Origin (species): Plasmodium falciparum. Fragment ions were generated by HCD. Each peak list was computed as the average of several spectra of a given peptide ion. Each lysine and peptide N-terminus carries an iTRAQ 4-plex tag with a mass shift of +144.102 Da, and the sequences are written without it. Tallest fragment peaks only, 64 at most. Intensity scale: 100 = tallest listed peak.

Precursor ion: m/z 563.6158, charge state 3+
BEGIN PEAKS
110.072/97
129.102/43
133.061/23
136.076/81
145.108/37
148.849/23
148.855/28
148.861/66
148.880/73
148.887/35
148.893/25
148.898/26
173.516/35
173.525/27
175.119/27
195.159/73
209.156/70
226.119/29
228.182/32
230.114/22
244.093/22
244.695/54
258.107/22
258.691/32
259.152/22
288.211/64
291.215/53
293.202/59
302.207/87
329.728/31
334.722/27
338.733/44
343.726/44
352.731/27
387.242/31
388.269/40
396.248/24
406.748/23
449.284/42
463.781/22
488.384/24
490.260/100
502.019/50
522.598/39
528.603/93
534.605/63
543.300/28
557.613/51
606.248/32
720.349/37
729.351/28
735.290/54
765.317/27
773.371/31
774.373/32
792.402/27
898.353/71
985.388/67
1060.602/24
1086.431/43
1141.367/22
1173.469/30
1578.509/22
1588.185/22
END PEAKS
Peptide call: KVSTSYERNDDS
Estimated probability: 99%
Theoretical neutral mass: 1687.8257 Da
Residues the ladder does not order: R8-D11
Explained peaks:
imm(Y): 136.076
cleaved tag: 145.108
b1^2+: 209.156
b2^2+: 258.691
b3-H2O^2+: 293.202
b3^2+: 302.207
b4-H2O^2+: 343.726
b4^2+: 352.731
b5-H2O^2+: 387.242
b5^2+: 396.248
a2: 488.384
precursor-H2O^3+: 557.613
y5: 606.248
y6: 735.290
b11^2+: 792.402
y7: 898.353
y8: 985.388
y9: 1086.431
y10: 1173.469